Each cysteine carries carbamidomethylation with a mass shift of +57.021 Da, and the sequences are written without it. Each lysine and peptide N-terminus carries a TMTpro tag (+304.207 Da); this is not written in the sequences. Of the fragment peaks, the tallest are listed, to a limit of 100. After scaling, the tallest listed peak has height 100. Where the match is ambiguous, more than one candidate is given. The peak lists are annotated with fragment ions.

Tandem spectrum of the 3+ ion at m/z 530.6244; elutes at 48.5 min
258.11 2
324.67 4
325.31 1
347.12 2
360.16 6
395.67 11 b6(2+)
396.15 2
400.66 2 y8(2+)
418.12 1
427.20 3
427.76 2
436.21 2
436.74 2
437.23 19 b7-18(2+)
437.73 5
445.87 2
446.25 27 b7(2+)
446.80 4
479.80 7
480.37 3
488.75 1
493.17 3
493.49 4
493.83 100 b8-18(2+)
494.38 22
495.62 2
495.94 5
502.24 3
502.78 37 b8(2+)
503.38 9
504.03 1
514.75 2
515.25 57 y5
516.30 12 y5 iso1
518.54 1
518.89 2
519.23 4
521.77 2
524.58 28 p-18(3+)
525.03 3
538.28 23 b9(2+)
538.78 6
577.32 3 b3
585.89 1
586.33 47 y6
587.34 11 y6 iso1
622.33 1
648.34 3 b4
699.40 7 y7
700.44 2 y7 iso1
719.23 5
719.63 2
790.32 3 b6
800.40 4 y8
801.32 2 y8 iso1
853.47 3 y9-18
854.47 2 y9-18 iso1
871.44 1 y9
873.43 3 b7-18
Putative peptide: GTNAAATLAPAGDR
Est. probability: 99%
Modifications: only the fixed ones
Molecular formula: C60[13C]7H113N19[15N]2O23
Error: +1.3 ppm
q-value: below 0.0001
Source protein: TolB protein (KY5_0227c, A0A291Q171)
Species: Streptomyces formicae
Measured neutral mass: 1588.851 Da
Stretches of unproven order: G1-N3, P10-R14

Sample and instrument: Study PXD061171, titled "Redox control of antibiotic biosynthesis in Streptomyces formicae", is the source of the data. The sample analysed here came from Streptomyces formicae. Sample details: material: whole-cell biomass; medium: SFM agar; time: 5 days growth. Protein digestion was performed with trypsin. Instrument and fragmentation method: Orbitrap Eclipse, CID. Fragment masses are of low resolution, good to about 0.5 m/z.